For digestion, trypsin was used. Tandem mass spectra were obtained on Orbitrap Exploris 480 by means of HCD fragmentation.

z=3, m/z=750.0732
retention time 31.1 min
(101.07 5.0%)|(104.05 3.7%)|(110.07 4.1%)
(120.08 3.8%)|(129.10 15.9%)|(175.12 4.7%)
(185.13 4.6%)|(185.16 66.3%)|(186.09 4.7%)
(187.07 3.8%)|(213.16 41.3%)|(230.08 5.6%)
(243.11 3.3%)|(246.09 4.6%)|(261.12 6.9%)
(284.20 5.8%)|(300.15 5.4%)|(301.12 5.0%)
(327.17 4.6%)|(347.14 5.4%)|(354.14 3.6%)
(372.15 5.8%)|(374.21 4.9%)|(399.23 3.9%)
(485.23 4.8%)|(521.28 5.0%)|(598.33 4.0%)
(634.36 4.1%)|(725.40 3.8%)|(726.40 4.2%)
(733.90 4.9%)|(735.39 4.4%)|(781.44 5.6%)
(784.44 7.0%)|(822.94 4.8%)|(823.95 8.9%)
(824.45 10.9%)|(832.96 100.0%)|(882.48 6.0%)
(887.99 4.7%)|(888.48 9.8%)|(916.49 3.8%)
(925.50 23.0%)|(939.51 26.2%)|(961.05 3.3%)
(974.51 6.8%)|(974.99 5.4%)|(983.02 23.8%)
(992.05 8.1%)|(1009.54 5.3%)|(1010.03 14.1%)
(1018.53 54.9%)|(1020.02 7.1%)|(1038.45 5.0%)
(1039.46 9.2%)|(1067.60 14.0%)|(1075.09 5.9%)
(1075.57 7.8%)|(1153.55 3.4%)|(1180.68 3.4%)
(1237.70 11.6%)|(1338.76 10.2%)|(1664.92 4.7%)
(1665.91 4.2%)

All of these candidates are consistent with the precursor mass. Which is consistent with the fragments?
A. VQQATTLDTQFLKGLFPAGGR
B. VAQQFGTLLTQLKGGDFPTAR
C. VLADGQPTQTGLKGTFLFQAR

Chosen: C (VLADGQPTQTGLKGTFLFQAR). In terms of matched b and y ions, the counts are 3 for A, 2 for B and 22 for C.

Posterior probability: 0.99
Peak annotations: 101.07 immonium Q, 120.08 immonium F, 175.12 y1, 185.13 int LA, 185.16 a2, 186.09 int GQ, 187.07 int AD, 213.16 b2, 284.20 b3, 300.15 int LAD, 301.12 int DGQ, 327.17 int QPT, 372.15 int ADGQ, 374.21 y3, 399.23 b4, 485.23 int PTQTG, 521.28 y4, 634.36 y5, 725.40 b15-H2O^2+, 733.90 y13^2+, 781.44 y6, 784.44 y14^2+, 823.95 y15-H2O^2+, 824.45 y15-NH3^2+, 832.96 y15^2+, 882.48 y7, 887.99 y16-H2O^2+, 888.48 y16-NH3^2+, 916.49 y17-H2O^2+, 925.50 y17^2+, 939.51 y8, 974.51 y18-NH3^2+, 983.02 y18^2+, 1009.54 y19-H2O^2+, 1010.03 y19-NH3^2+, 1018.53 y19^2+, 1067.60 y9, 1075.09 y20^2+, 1180.68 y10, 1237.70 y11, 1338.76 y12, 1664.92 y15